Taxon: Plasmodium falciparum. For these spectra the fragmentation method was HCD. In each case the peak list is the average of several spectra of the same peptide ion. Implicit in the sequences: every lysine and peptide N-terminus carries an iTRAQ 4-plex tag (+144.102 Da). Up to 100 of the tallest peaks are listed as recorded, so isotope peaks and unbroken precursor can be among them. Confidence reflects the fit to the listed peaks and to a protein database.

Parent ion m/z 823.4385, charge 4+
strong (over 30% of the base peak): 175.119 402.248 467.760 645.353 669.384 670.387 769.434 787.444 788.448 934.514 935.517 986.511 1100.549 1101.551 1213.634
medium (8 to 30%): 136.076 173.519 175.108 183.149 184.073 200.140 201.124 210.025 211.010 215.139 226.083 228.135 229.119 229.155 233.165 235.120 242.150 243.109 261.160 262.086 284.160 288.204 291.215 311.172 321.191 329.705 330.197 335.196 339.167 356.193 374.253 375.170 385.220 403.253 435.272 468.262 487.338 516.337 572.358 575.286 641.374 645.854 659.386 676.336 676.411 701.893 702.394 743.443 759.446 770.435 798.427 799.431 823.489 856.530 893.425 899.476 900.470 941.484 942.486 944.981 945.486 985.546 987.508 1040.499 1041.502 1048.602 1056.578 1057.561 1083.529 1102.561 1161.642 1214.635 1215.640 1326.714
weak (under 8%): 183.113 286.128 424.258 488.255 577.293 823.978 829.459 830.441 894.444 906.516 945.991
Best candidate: GSLIGSQFLNQLTSLM[Oxidation]NLINSTEPHFIR (99%)
PTMs: oxidation on M16; Molecular formula: C143[13C]3H236N39[15N]O44S; Bond coverage: 17 of 27; From protein: Myosin-A (MyoA, Q8IDR3); Position in protein: 638-665; Species: Plasmodium falciparum; Order taken from the database: G1-L3, I4-G5, L9-N10, Q11-L12, T13-N17, P24-H25
Annotated peaks:
175.119,y1
183.113,internal SL-H2O
200.140,internal LN-CO
201.124,internal SL
215.139,internal LT
228.135,internal LN
233.165,internal FL-CO
235.120,internal PH
242.150,internal QL
243.109,internal NQ
261.160,internal FL
262.086,internal M[Oxidation]N
288.204,y2
335.196,y5 2+
356.193,internal LNQ
374.253,a3
375.170,internal LM[Oxidation]N
402.248,b3
403.253,b3 isotope
435.272,y3
488.255,internal LM[Oxidation]NL
572.358,b5
641.374,b6-H2O
659.386,b6
669.384,y5
670.387,y5 isotope
759.446,a7
769.434,b7-H2O
770.435,b7-H2O isotope
787.444,b7
788.448,b7 isotope
798.427,y6
799.431,y6 isotope
899.476,y7
900.470,y7 isotope
906.516,a8
934.514,b8
935.517,b8 isotope
944.981,y16 2+
945.486,y16 2+ isotope
945.991,y16 2+ 2nd isotope
986.511,y8
987.508,y8 isotope
1083.529,y9-NH3
1100.549,y9
1101.551,y9 isotope
1102.561,y9 2nd isotope
1161.642,b10
1213.634,y10
1214.635,y10 isotope
1215.640,y10 2nd isotope
1326.714,y11